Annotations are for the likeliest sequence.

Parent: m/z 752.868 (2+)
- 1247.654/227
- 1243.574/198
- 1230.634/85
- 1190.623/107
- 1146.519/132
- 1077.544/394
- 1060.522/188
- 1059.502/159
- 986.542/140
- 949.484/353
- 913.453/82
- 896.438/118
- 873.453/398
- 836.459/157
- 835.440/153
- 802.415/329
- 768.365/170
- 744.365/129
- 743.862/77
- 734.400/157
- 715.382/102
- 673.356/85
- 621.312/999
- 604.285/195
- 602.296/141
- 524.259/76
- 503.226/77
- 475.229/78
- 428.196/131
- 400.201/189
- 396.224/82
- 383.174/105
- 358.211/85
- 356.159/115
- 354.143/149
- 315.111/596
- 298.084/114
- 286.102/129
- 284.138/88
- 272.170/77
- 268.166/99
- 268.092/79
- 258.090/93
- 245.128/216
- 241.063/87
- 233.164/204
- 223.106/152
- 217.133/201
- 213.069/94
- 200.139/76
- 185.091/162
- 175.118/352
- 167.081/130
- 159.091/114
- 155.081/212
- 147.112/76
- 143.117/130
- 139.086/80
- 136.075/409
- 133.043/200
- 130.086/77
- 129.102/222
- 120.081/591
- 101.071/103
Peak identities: 101.071: Q immonium | 133.043: a1 | 136.075: Y immonium | 155.081: internal PG | 159.091: W immonium | 175.118: y1 | 258.090: b2 | 268.166: internal PGL | 284.138: internal PW | 315.111: b3 | 396.224: internal PGLQ | 400.201: a4 | 428.196: b4 | 524.259: y3 | 604.285: y4-NH3 | 621.312: y4 | 734.400: y5 | 743.862: parent-H2O++ | 744.365: parent-NH3++ | 835.440: y6 | 949.484: y7 | 1060.522: y8-NH3 | 1077.544: y8 | 1190.623: y9 | 1230.634: y10-NH3 | 1247.654: y10
Peptide: C(cam)PGLQNTIPWYR (0.99)
Modifications: carbamidomethylation on C1; Elemental formula: C68H101N19O18S; Monoisotopic mass: 1503.7293 Da; Explained intensity: 50%; Bond coverage: 9 of 11; Order not fixed by the main ion series: C1-P2, W10-Y11

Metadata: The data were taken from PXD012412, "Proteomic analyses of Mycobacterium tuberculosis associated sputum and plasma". The study's record names Mycobacterium tuberculosis and Homo sapiens. Sample conditions: extract: FASP tryptic digest. Digestion protease: trypsin. How were the spectra acquired? On Q Exactive, using HCD.